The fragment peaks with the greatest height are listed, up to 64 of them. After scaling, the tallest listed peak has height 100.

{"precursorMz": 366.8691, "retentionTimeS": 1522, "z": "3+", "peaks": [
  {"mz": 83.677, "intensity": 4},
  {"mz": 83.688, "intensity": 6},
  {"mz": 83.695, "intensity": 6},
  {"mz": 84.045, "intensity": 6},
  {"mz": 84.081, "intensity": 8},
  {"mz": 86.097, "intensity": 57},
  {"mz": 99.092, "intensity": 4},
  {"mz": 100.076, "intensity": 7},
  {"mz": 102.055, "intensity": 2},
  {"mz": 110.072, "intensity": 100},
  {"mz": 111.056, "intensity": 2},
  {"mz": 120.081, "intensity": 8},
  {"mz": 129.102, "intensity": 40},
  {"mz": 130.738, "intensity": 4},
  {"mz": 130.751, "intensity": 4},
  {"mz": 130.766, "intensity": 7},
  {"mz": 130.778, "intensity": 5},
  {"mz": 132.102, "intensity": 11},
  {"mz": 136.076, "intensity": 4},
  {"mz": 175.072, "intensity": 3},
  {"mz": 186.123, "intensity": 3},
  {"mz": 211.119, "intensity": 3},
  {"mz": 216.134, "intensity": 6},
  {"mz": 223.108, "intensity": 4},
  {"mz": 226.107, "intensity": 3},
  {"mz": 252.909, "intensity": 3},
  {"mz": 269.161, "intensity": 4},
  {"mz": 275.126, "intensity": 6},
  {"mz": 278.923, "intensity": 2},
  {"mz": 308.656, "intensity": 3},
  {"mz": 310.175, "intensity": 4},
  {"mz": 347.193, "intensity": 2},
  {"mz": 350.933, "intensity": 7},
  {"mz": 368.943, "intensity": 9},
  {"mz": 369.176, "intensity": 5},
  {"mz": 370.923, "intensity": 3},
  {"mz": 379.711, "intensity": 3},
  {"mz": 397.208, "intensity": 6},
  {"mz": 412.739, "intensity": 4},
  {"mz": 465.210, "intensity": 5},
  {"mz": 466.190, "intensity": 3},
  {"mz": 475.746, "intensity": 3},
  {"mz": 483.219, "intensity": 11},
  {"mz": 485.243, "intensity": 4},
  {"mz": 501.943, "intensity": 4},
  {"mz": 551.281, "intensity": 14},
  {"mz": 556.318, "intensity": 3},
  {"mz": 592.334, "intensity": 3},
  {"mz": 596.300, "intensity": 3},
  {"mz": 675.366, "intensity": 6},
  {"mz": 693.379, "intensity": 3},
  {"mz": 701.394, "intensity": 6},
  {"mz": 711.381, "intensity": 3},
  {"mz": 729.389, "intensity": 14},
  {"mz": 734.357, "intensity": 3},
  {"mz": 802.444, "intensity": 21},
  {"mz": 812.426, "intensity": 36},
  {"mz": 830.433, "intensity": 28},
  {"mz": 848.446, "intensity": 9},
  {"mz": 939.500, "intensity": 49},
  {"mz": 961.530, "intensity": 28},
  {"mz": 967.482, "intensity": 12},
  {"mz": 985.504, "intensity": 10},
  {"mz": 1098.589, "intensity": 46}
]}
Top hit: HHNRAITHL (prob. 90%); or LHRQASHHI (prob. 5%)
The fragments do not clearly separate these candidates.
Mods: none | Chemical formula: C47H75N19O12 | Calculated monoisotopic mass: 1097.5843 Da | Matched intensity: 53% | Bond coverage: 6 of 8
Fragment matches, assuming the first: L/I immonium at 86.10, H immonium at 110.07, y1 at 132.10, y2 at 269.16, b2 at 275.13, b5++ at 308.66, y7++ at 412.74, a6 at 701.39, b6-H2O at 711.38, b6 at 729.39, a7 at 802.44, b7-H2O at 812.43, b7 at 830.43, y8 at 961.53, parent at 1098.59

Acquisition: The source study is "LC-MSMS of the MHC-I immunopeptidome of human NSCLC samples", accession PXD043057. Sample source (organism): Homo sapiens. Recorded for this sample: material: lung tumor tissue; clinical group: non-small cell lung carcinoma; extract: MHC class I immunoprecipitation (W6/32), eluted peptides. The peptides under study were measured in the absence of a protease digestion step. Acquired on orbitrap.